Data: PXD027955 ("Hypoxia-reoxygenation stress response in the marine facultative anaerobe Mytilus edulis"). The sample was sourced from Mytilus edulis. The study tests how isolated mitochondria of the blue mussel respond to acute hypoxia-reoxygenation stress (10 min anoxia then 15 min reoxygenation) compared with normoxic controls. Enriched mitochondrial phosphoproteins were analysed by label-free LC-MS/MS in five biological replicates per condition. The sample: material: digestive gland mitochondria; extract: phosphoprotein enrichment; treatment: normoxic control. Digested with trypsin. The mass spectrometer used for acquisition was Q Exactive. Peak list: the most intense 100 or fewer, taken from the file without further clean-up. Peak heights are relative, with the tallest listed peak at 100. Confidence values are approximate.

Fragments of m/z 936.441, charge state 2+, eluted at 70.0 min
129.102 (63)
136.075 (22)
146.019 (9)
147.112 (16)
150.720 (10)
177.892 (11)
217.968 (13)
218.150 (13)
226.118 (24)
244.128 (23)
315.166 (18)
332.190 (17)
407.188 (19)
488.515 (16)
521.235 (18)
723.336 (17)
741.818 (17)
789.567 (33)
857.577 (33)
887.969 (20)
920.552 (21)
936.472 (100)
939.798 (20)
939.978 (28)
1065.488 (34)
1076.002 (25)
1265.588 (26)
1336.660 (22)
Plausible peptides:
1) DKYEASLNDINNYNAK: 99%
Mods: none
Elemental formula: C80H122N22O30
Matched intensity: 46%
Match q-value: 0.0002
Fragment ions:
* 129.102 = y1-H2O
* 136.075 = imm(Y)
* 147.112 = y1
* 218.150 = y2
* 226.118 = b2-H2O
* 244.128 = b2
* 315.166 = y3-NH3
* 332.190 = y3
* 407.188 = b3
* 723.336 = y6
* 1065.488 = y9
* 1265.588 = y11
* 1336.660 = y12